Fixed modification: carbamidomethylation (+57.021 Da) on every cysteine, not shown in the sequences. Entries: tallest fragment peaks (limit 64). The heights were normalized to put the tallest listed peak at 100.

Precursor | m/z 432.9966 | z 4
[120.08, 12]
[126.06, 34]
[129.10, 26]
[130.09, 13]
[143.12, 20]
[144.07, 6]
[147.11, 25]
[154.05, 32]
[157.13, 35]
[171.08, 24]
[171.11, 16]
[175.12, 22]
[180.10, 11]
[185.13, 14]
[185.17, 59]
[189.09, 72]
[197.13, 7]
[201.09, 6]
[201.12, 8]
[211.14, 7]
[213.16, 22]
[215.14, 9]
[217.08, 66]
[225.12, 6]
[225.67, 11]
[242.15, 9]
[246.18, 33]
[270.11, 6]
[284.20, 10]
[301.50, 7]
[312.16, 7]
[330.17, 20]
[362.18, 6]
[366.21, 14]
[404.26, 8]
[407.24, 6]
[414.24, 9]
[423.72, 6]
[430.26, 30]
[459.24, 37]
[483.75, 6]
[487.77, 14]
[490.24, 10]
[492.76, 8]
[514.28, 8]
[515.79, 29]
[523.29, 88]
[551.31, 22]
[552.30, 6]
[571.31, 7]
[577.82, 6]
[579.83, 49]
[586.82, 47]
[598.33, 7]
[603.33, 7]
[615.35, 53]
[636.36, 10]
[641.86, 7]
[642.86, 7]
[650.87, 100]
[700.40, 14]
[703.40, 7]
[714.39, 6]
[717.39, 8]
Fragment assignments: 147.11 y1, 404.26 y3, 703.40 y6, 430.26 y7++, 487.77 y8++, 523.29 y9++, 579.83 y10++, 615.35 y11++, 650.87 y12++, 700.40 y13++, 217.08 b2, 330.17 b3, 571.31 b6, 129.10 y1-H2O, 130.09 y1-NH3, 514.28 y9-H2O++, 641.86 y12-H2O++, 312.16 b3-H2O, 189.09 a2, 143.12 int(VA-CO), 157.13 int(AL-CO), 171.11 int(VA), 185.13 int(AL), 185.17 int(LV-CO), 201.09 int(AE), 201.12 int(VT), 213.16 int(LV), 242.15 int(VAA), 284.20 int(LVA)
Potential peptides:
#1 SELVAALADRAEVTRK | 99%
Modifications: none
Formula: C73H129N23O25
Calculated mass: 1727.9530 Da
Matched intensity: 63%
Bond coverage: 11 of 15
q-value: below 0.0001
Organism: Streptomyces peucetius
Neutral mass: 1727.957 Da
Residues the ladder does not order: S1-E2, A11-V13, T14-R15

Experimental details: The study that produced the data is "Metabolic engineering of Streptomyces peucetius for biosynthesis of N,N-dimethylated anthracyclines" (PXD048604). Sampled organism(s): Streptomyces peucetius subsp. caesius. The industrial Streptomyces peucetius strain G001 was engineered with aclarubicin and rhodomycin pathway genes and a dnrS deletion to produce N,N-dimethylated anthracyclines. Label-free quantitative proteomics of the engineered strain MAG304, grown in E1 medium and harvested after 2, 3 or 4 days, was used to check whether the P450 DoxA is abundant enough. Enzyme used for proteolysis: trypsin. Which instrument and fragmentation? Q Exactive HF and HCD.